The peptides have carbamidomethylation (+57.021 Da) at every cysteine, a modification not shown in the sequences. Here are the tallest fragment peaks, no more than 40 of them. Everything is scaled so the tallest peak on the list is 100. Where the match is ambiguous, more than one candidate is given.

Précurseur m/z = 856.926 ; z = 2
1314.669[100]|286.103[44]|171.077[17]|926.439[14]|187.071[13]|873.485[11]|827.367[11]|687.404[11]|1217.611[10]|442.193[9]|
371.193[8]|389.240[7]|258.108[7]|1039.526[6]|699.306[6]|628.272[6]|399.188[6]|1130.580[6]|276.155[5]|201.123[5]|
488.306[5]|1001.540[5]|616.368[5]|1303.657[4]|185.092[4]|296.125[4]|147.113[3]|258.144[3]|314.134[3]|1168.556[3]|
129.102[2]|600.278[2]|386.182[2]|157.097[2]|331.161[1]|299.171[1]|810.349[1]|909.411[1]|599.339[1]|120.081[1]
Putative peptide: [Acetyl]-GADIPSEQWAQVIEK
Certainty: confident, 99%
Formula: C76H117N19O26 | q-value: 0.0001 | Protein match: alcohol dehydrogenase (BJF96_g4110, A0A2J8CIU0) | Position in protein: 2-16 | Precursor neutral mass: 1711.837 Da | Order taken from the database: G1-A2
Annotated peaks:
- 129.102: y1-H2O
- 147.113: y1
- 157.097: internal PS-CO
- 171.077: b2
- 185.092: internal PS
- 187.071: internal AD
- 258.108: a3
- 258.144: y2-H2O
- 276.155: y2
- 286.103: b3
- 296.125: internal PSE-H2O
- 299.171: internal AQV
- 314.134: internal PSE
- 371.193: a4
- 386.182: internal QWA
- 389.240: y3
- 399.188: b4
- 442.193: internal PSEQ
- 488.306: y4
- 599.339: y5-NH3
- 616.368: y5
- 628.272: internal PSEQW
- 687.404: y6
- 699.306: internal PSEQWA
- 873.485: y7
- 1001.540: y8
- 1130.580: y9
- 1217.611: y10
- 1314.669: y11

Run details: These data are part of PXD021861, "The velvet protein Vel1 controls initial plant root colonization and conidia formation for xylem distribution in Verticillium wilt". Organism(s): Verticillium dahliae JR2. The sample: strain: JR2; material: mycelium; medium: potato dextrose medium; time: 72 h growth; extract: GFP-Trap affinity pull-down. Digestion protease: trypsin. Instrument | Q Exactive HF. Charge deconvolution was applied to those fragments whose charge was readable.